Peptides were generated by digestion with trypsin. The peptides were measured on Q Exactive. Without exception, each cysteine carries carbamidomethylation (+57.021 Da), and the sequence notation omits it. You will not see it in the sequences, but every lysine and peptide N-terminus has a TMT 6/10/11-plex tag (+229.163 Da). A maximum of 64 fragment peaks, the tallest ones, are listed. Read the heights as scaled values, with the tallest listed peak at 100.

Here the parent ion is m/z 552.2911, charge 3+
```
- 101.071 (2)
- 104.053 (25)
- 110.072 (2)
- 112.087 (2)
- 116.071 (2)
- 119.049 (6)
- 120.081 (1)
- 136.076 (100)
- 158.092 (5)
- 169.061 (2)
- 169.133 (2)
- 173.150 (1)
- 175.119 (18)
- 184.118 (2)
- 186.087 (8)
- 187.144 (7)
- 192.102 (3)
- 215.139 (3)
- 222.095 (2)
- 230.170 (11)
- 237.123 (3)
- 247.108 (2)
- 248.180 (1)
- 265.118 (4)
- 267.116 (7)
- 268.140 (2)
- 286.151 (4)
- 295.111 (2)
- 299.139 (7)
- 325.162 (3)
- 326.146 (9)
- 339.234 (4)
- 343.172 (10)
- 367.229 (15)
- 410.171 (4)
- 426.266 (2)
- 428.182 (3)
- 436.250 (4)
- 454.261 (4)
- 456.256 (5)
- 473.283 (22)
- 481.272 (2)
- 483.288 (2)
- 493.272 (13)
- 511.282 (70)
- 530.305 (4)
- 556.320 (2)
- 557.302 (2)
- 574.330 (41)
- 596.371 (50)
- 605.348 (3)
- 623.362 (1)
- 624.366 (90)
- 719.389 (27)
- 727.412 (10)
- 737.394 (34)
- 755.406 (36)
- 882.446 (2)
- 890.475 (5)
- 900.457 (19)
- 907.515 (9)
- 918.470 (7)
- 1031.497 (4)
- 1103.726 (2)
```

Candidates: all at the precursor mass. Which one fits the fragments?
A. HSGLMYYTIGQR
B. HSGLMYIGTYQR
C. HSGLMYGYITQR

HSGLMYYTIGQR (A).

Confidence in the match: 0.99
Fragment assignments: 136.076 imm. Y, 624.366 b4, 511.282 b3, 596.371 a4, 574.330 y5, 755.406 b5, 737.394 y6, 719.389 y6-H2O, 104.053 imm. M, 473.283 y4, 900.457 y7, 175.119 y1, 367.229 b1, 493.272 b3-H2O, 230.170 whole tag, 727.412 a5, 343.172 y3-NH3, 186.087 int(GQ), 187.144 int(TI-CO), 918.470 b6, 267.116 int(MY-CO), 158.092 y1-NH3, 890.475 a6, 456.256 y4-NH3, 454.261 b2, 339.234 a1, 410.171 int(YYT-H2O), 286.151 y2-NH3, 265.118 int(YT), 436.250 b2-H2O, 1031.497 y8, 237.123 int(YT-CO), 428.182 int(YYT), 215.139 int(TI), 247.108 int(YT-H2O), 112.087 imm. R-NH3, 101.071 imm. Q, 557.302 y5-NH3, 882.446 y7-H2O, 426.266 a2, 110.072 imm. H, 295.111 int(MY), 483.288 a3, 556.320 y5-H2O, 184.118 b1^2